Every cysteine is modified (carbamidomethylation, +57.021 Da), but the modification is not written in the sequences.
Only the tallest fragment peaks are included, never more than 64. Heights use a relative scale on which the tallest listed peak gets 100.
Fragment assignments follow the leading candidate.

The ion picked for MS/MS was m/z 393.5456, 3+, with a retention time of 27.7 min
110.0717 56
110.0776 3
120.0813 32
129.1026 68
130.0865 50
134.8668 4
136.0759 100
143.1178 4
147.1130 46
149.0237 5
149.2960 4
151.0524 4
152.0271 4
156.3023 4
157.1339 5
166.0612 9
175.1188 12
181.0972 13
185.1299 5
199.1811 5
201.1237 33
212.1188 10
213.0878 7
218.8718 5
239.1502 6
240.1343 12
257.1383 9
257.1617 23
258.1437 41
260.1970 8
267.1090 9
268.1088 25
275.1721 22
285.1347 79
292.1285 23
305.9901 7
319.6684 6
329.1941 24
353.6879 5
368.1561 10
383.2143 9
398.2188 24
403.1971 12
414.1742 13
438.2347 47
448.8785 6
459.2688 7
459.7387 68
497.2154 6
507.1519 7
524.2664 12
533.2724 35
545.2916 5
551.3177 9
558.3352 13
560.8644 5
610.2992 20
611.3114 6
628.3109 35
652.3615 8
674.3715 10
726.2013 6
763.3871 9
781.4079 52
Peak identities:
147.1130  y(1)
275.1721  y(2)
438.2347  y(3)
551.3177  y(4)
652.3615  y(5)
781.4079  y(6)
459.7387  y(7)++
533.2724  y(8)++
398.2188  b(3)
628.3109  b(5)
129.1026  y(1)-H2O
130.0865  y(1)-NH3
257.1617  y(2)-H2O
258.1437  y(2)-NH3
524.2664  y(8)-H2O++
610.2992  b(5)-H2O
257.1383  internal-FH-CO
267.1090  internal-HE
285.1347  internal-FH
292.1285  internal-YQ
368.1561  internal-HET
414.1742  internal-FHE
110.0717  H immonium
120.0813  F immonium
136.0759  Y immonium
Possible sequences:
- LFHETLYQK (firm, 99%)
Modifications: none
Bond coverage: 8 of 8

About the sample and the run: Sample source (organism): Homo sapiens. Fragmentation type: HCD.